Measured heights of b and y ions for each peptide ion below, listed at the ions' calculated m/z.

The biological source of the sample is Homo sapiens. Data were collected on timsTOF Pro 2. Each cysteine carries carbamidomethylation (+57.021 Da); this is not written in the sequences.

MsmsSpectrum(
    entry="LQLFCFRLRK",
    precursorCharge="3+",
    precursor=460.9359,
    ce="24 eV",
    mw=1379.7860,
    mz=[570.329, 513.787, 242.150, 634.358, 440.253, 355.234],
    intensity=[100, 46, 38, 35, 25, 23],
    annotation=["y8^2", "y7^2", "b2", "y9^2", "y6^2", "b3"]
)

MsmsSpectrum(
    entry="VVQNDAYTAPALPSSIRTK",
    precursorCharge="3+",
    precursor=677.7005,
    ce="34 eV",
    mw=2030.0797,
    mz=[788.462, 394.735, 691.410, 966.513, 535.322, 570.840, 1069.636, 795.928, 738.414, 972.584, 702.896, 621.364, 916.979, 404.262, 1475.822, 517.346, 962.458, 627.310, 604.378, 891.421, 1130.548, 1243.632, 901.547, 1140.674, 327.203],
    intensity=[100, 99, 38, 38, 33, 33, 33, 30, 29, 29, 26, 26, 26, 25, 24, 22, 22, 21, 18, 16, 16, 16, 15, 12, 12],
    annotation=["y7", "y7^2", "y6", "y18^2", "y10^2", "y11^2", "y10", "y15^2", "y14^2", "y9", "y13^2", "y12^2", "y17^2", "y3", "y14", "y4", "b9", "b6", "y5", "b8", "b11", "b12", "y8", "y11", "b3"]
)

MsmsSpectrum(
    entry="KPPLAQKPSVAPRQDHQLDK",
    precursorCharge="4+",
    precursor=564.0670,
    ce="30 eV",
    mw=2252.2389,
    mz=[507.329, 909.484, 653.847, 697.363, 635.388, 745.889, 382.245, 640.341, 763.482],
    intensity=[100, 91, 90, 87, 67, 52, 50, 35, 35],
    annotation=["b5", "y16^2", "y11^2", "y12^2", "b6", "y13^2", "b7^2", "y5", "b7"]
)

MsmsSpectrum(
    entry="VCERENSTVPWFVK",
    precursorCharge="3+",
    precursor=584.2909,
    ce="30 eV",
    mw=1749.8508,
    mz=[676.382, 746.383, 338.694, 1075.484, 394.671, 388.229, 876.498, 538.245, 246.181, 826.398, 579.329, 488.711, 393.250, 875.368, 681.862, 775.450, 545.250, 963.530, 976.415, 788.336],
    intensity=[100, 51, 46, 45, 41, 37, 36, 36, 33, 32, 31, 30, 28, 26, 24, 22, 21, 20, 20, 19],
    annotation=["y5", "y12^2", "y5^2", "b9", "b6^2", "y6^2", "y7", "b9^2", "y2", "y13^2", "y4", "b8^2", "y3", "b7", "y11^2", "y6", "b4", "y8", "b8", "b6"]
)

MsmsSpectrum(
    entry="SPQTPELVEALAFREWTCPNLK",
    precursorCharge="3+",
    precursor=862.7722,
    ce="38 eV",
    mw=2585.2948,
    mz=[1087.059, 1038.533, 767.895, 852.446, 974.011, 918.450, 414.198, 640.294, 1350.662, 1137.583, 374.240, 732.371, 471.293, 1201.612, 917.469, 1220.602, 981.489, 1421.699],
    intensity=[100, 61, 58, 56, 55, 54, 52, 50, 46, 44, 41, 39, 37, 37, 34, 27, 23, 17],
    annotation=["y18^2", "y17^2", "y12^2", "b8", "y16^2", "y7", "b4", "b6", "y10", "y19^2", "y3", "y6", "y4", "y20^2", "y15^2", "b21^2", "b9", "y11"]
)